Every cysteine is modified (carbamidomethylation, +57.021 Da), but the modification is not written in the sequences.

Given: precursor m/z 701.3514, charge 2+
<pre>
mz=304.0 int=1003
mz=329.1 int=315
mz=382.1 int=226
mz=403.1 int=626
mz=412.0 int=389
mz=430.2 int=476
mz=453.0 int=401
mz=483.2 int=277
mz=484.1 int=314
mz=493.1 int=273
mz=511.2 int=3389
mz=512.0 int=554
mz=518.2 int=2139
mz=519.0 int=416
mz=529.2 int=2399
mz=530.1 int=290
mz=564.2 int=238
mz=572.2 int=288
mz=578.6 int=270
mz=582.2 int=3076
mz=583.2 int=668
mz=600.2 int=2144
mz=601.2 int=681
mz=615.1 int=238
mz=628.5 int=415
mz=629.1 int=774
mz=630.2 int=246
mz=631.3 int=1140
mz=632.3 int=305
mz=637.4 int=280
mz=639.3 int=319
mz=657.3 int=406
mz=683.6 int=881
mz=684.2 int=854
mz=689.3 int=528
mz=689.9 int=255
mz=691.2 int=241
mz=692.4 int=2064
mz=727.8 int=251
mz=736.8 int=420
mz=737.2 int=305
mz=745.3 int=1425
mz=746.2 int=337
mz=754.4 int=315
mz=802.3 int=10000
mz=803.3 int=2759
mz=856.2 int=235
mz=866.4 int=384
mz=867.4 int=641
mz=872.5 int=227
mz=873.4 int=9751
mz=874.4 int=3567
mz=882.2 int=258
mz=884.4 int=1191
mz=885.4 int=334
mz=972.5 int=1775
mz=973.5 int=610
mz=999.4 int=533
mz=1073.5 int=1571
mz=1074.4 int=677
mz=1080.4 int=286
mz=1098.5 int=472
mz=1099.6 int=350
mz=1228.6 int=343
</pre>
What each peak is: 304.0 = y2 +ER, 403.1 = y3 +V, 518.2 = y4 +D, 631.3 = y5 +I, 745.3 = y6 +N, 802.3 = y7 +G, 873.4 = y8 +A, 972.5 = y9 +V, 1073.5 = y10 +T, 329.1 = b4, 430.2 = b5 +T, 529.2 = b6 +V, 600.2 = b7 +A, 657.3 = b8 +G, 884.4 = b10 +NI, 999.4 = b11 +D, 1098.5 = b12 +V, 412.0 = b5-H2O, 511.2 = b6-H2O, 582.2 = b7-H2O, 639.3 = b8-H2O, 754.4 = b9-NH3, 866.4 = b10-H2O, 867.4 = b10-NH3, 1080.4 = b12-H2O, 572.2 = a7, 692.4 = p-H2O^2, 512.0 = b6-H2O 13C, 519.0 = y4 13C, 530.1 = b6 13C, 583.2 = b7-H2O 13C, 601.2 = b7 13C, 632.3 = y5 13C, 746.2 = y6 13C, 803.3 = y7 13C, 874.4 = y8 13C, 885.4 = b10 13C, 973.5 = y9 13C, 1074.4 = y10 13C, 1099.6 = b12 13C
Best match: GAAETVAGNIDVER (prob. 99%)
Modifications: none; Calculated monoisotopic mass: 1400.6896 Da; Matched intensity: 87%; Backbone bonds with an ion: 9 of 13; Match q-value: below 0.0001

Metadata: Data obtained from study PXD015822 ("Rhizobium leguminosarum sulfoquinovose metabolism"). The sample derives from Rhizobium cf. leguminosarum. Recorded for this sample: material: whole cell lysate; treatment: sulfoquinovose. Digestion protease: trypsin. Mass spectrometer LTQ Orbitrap Elite, fragmentation CID. Fragment tolerance: 0.5 m/z.